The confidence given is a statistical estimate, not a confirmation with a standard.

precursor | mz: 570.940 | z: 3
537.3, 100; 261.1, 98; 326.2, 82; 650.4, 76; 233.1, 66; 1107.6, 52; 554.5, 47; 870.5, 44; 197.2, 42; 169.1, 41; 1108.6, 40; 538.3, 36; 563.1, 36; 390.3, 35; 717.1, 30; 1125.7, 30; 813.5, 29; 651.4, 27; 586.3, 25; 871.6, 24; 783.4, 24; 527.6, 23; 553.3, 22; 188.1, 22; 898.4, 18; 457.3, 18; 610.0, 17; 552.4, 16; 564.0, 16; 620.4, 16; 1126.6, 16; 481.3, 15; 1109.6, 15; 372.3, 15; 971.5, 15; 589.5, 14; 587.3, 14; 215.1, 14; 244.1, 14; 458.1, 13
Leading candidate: MEPVEPGTGYIFENK
Estimated confidence: confident
Modified residues: none
Explained intensity: 58%
Order taken from the database: M1-V4, P6-G7, E13-K15
Ions assigned: a2+ at 233.1, y2-NH3+ or b2-NH3+ at 244.1, b2+ or y2+ at 261.1, y3-H2O+ at 372.3, y3+ at 390.3, b4+ at 457.3, y4+ at 537.3, y4+ isotope at 538.3, y10++ at 563.1, b5+ at 586.3, y5+ at 650.4, y5+ isotope at 651.4, b13-H2O++ or y13-H2O++ at 717.1, y6+ at 813.5, y7+ at 870.5, y7+ isotope at 871.6, b9+ at 898.4, y8+ at 971.5, y10+ at 1125.7, y10+ isotope at 1126.6

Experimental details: Experimental condition: organism: enrichment culture (Acetobacterium wieringae and Comamonas sp.); material: cells; medium: H2/bicarbonate minimal medium; treatment: no isoprene; time: 10 days. The proteins had been digested by trypsin. The peptide ions were fragmented by HCD; the mass spectrometer was Orbitrap Fusion Lumos. The fragment scans are low resolution (about ±0.5 m/z).